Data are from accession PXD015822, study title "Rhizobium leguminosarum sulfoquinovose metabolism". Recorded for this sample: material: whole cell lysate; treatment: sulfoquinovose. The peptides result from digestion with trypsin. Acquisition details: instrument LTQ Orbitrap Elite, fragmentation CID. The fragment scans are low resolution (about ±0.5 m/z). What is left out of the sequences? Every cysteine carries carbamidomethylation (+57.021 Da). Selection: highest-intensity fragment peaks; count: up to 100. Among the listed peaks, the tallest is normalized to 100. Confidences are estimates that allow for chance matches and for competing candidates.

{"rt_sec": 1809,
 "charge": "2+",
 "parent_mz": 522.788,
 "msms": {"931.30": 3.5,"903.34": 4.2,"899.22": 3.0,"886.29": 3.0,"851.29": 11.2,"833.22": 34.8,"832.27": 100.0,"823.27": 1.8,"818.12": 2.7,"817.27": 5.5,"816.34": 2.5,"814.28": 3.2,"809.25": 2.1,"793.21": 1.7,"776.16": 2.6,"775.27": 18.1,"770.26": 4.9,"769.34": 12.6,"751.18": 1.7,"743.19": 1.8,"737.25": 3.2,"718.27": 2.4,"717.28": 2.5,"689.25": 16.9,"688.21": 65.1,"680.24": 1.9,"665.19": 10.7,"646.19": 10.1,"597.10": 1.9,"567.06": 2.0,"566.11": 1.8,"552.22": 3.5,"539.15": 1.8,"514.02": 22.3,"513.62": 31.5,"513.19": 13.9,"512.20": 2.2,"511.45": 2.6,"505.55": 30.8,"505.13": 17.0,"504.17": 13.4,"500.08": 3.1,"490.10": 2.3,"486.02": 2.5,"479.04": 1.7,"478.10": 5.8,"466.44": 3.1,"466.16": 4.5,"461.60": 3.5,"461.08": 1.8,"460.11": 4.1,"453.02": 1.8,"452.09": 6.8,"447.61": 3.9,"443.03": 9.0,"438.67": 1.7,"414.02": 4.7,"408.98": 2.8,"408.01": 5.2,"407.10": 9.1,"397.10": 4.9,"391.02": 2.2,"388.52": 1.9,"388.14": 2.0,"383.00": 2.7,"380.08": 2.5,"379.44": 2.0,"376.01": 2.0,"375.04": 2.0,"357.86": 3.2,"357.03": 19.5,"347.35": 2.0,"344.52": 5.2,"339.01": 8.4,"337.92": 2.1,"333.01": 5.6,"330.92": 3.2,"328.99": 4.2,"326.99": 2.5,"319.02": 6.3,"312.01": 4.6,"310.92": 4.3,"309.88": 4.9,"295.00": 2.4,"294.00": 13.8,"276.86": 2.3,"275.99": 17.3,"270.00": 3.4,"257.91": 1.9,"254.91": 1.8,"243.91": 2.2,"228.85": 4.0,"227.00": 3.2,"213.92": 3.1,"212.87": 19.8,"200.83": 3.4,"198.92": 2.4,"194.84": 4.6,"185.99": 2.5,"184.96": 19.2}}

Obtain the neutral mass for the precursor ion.
1043.561 Da, obtained as 2 × (m/z − 1.00728).

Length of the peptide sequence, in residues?
10 residues in total.

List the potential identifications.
{"IVGSPISDTR": "99%"}

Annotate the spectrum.
a2+ at 184.96 | b3+ at 270.00 | y2+ at 275.99 | a4+ at 328.99 | b4-H2O+ at 339.01 | b4+ at 357.03 | b4+ isotope at 357.86 | y3+ at 391.02 | y4-H2O+ at 460.11 | y4+ at 478.10 | y4+ isotope at 479.04 | precursor-H2O++ at 513.62 | y6+ at 688.21 | y6+ isotope at 689.25 | b8+ at 769.34 | b8+ isotope at 770.26 | y7+ at 775.27 | y7+ isotope at 776.16 | y8-H2O+ at 814.28 | y8+ at 832.27 | y8+ isotope at 833.22 | y9+ at 931.30

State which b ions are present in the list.
b3, b4 and b8.